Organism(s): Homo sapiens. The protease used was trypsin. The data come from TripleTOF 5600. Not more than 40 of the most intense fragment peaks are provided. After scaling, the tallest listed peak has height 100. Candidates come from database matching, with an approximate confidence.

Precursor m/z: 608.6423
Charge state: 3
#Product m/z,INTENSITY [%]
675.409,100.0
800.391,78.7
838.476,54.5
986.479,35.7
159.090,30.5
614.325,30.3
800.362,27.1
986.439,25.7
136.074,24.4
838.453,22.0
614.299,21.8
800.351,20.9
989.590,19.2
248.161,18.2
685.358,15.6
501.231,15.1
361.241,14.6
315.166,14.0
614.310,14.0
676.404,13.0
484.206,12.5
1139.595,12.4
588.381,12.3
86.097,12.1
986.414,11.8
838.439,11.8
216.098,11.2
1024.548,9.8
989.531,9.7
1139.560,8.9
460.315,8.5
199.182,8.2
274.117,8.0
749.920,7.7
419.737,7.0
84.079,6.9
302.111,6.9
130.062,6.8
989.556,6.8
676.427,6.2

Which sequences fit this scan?
KEENLADWYSQVITK
Assignment confidence: very strong

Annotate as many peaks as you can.
84.08 is imm(K-NH3), 86.10 is imm(L/I), 136.07 is imm(Y), 159.09 is imm(W), 216.10 is internal SQ, 248.16 is y2+, 315.17 is internal SQV, 361.24 is y3+, 419.74 is y7++, 460.32 is y4+, 484.21 is b4-NH3+, 501.23 is b4+, 588.38 is y5+, 614.31 is b5+, 675.41 is y6+, 685.36 is b6+, 800.39 is b7+, 838.48 is y7+, 986.44 is b8+, 1024.55 is y8+, 1139.56 is y9+

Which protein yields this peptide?
Bifunctional glutamate/proline--tRNA ligase (EPRS1, P07814), residues 1020 to 1034.

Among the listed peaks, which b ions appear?
b4, b5, b6, b7 and b8.